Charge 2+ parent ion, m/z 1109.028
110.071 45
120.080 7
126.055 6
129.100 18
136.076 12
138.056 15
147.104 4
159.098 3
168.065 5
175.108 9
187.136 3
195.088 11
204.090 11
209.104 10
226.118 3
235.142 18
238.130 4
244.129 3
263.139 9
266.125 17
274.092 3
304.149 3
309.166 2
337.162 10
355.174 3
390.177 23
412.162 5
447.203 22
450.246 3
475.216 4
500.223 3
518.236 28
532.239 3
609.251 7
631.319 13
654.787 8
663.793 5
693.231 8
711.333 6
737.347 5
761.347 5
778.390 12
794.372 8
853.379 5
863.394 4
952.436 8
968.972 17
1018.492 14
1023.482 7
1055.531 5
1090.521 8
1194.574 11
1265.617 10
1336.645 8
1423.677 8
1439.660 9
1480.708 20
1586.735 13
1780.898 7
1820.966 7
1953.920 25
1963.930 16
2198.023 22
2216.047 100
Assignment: YVSSGDKGSAASESLFIAGHAY
Certainty: confident
Modifications: none
Theoretical neutral mass: 2216.0386 Da
Observed mass: 2216.041 Da
Peak assignments:
110.071 45 imm(H)
120.080 7 imm(F)
126.055 6 ?
129.100 18 ?
136.076 12 imm(Y)
138.056 15 ?
147.104 4 ?
159.098 3 ?
168.065 5 ?
175.108 9 ?
187.136 3 ?
195.088 11 internal GH
204.090 11 ?
209.104 10 internal HA
226.118 3 ?
235.142 18 a2
238.130 4 ?
244.129 3 internal DK
263.139 9 b2
266.125 17 internal AGH
274.092 3 ?
304.149 3 ?
309.166 2 ?
337.162 10 internal AGHA
355.174 3 ?
390.177 23 y3
412.162 5 ?
447.203 22 y4
450.246 3 ?
475.216 4 ?
500.223 3 ?
518.236 28 y5
532.239 3 ?
609.251 7 b6
631.319 13 y6
654.787 8 b14-H2O++
663.793 5 b14++
693.231 8 ?
711.333 6 b15-H2O++
737.347 5 b7
761.347 5 ?
778.390 12 y7
794.372 8 b8
853.379 5 ?
863.394 4 b9-H2O
952.436 8 b10
968.972 17 ?
1018.492 14 b21++
1023.482 7 b11
1055.531 5 ?
1090.521 8 ?
1194.574 11 y11
1265.617 10 y12
1336.645 8 y13
1423.677 8 y14
1439.660 9 b15
1480.708 20 y15
1586.735 13 b16
1780.898 7 ?
1820.966 7 ?
1953.920 25 ?
1963.930 16 ?
2198.023 22 ?
2216.047 100 ?

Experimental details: Material from Acipenser baerii was analysed. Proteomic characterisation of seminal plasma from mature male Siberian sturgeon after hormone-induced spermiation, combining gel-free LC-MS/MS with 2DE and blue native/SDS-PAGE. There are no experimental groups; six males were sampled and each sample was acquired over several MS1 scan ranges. Sample details: material: seminal plasma; treatment: LH-RH injection. Enzymatic digestion was performed using trypsin. Measurements were performed with Orbitrap Exploris 480 as the instrument.